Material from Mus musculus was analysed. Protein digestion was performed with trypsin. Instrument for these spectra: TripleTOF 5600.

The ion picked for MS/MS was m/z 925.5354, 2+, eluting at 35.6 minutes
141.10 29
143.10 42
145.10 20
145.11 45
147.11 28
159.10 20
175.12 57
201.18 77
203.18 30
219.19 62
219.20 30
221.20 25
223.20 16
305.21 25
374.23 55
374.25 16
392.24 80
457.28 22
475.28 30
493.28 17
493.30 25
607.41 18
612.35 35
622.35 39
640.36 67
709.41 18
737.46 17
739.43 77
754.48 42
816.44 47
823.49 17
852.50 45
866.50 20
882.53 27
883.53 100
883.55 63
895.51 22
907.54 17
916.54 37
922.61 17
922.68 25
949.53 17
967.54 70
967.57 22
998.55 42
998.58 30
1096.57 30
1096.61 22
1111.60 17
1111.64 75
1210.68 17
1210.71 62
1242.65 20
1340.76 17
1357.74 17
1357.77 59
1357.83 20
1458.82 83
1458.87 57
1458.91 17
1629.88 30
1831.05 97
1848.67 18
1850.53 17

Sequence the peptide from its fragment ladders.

The precursor ion at m/z 925.5354 carries charge 2+, so its neutral mass is 1849.056 Da.

y series read C-terminus first; origin at water plus a proton (19.018):
y1 175.12: +156.10 = R
y2 607.41: +432.29 = K(+304.21)
y3 754.48: +147.07 = F
y4 883.53: +129.05 = E
y5 998.55: +115.02 = D
y6 1111.64: +113.09 = L/I
y7 1210.71: +99.07 = V
y8 1357.77: +147.06 = F
y9 1458.82: +101.05 = T
MH+ minus the last y ion: 391.24 = S with the terminal +304.21

The b series is read from the N-terminus and starts from a proton (1.007):
b1 392.24: +391.23 = S with the terminal +304.21
b3 640.36: +248.12 = tentatively F + T, order unknown
b4 739.43: +99.07 = V
b5 852.50: +113.07 = L/I
b6 967.54: +115.04 = D
b7 1096.57: +129.03 = E
End of the b ladder to MH+ - H2O: 735.48 = unidentified residues

This spectrum was matched to (itraq8)-STFVLDEFK(itraq8)R, which has a computed mass of 1849.056 Da. The ladders do not distinguish L from I.

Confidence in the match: firm
Fragment assignments: y(1) = 175.12; y(2) = 607.41; y(3) = 754.48; y(4) = 883.53; y(5) = 998.55; y(6) = 1111.64; y(7) = 1210.71; y(8) = 1357.77; y(9) = 1458.82; b(1) = 392.24; b(3) = 640.36; b(4) = 739.43; b(5) = 852.50; b(6) = 967.54; b(7) = 1096.57; y(3)-NH3 = 737.46; y(4)-NH3 = 866.50; y(8)-NH3 = 1340.76; b(2)-H2O = 475.28; b(3)-H2O = 622.35; b(6)-H2O = 949.53; a(3) = 612.35; p-H2O++ = 916.54; internal EFK(itraq8) = 709.41; whole tag = 305.21